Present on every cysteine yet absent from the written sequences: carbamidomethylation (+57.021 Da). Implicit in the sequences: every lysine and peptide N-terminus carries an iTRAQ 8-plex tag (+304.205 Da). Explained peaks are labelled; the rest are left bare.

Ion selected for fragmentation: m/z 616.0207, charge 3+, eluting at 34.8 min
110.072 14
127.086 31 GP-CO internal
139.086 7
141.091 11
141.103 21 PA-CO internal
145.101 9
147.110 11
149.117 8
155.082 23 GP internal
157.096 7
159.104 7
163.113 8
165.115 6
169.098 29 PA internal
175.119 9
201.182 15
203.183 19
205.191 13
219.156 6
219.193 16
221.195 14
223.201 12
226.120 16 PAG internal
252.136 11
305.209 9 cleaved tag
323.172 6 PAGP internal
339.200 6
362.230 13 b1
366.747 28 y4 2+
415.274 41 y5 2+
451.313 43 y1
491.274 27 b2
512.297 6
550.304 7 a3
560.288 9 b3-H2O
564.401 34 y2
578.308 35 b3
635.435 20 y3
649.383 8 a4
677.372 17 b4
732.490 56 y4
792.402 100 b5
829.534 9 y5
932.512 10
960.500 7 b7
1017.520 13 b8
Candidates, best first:
  GESVDPAGPPALK | 99%
Formula: C68[13C]14H136N20[15N]2O25
Precursor mass error: -3.0 ppm
Explained intensity: 73%
Backbone bonds with an ion: 11 of 12
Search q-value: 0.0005
Measured neutral mass: 1845.040 Da
Stretches of unproven order: P6-A7

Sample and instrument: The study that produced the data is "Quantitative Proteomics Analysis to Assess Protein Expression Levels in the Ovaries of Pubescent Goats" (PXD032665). Organism of origin: Capra hircus. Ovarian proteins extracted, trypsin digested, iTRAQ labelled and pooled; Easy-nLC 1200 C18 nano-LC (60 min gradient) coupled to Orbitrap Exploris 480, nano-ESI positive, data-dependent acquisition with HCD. Experimental condition: strain: Anhui white goat; material: ovary; itraq mix: prepubertal and pubertal ovaries. Peptides were generated by digestion with trypsin.